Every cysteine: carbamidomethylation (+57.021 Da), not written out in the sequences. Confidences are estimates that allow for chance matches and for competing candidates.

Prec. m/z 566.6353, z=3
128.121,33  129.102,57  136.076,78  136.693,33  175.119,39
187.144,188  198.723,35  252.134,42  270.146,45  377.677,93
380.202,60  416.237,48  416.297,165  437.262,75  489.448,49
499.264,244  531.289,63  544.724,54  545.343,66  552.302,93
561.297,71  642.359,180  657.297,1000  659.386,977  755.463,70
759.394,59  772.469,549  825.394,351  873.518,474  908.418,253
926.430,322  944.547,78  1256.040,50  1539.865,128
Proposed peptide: (+43.01)-DLRNDPATINELRK
Posterior probability: 0.80
Measured neutral mass: 1696.884 Da
Ions assigned: y1-H2O+ = 129.102, int(PAT-H2O) = 252.134, int(PAT) = 270.146, b6++ = 377.677, y3+ = 416.297, y7++ = 437.262, int(LRND) = 499.264, y4+ = 545.343, y5-NH3+ = 642.359, b5+ = 657.297, y5+ = 659.386, y6+ = 772.469, b7+ = 825.394, y7+ = 873.518, b8-H2O+ = 908.418, b8+ = 926.430, y8+ = 944.547, y13+ = 1539.865

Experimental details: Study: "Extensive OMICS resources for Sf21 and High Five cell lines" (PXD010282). Species listed for the study: Spodoptera frugiperda and Trichoplusia ni. Conditions of this sample: strain: High Five; material: cells; extract: tryptic peptides, high pH reversed-phase prefractionated; method: MaxQuant Andromeda peak list, HCD FTMS. Enzymatic digestion was performed using trypsin. Fragment m/z values are singly charged equivalents where a charge could be assigned, and as recorded otherwise.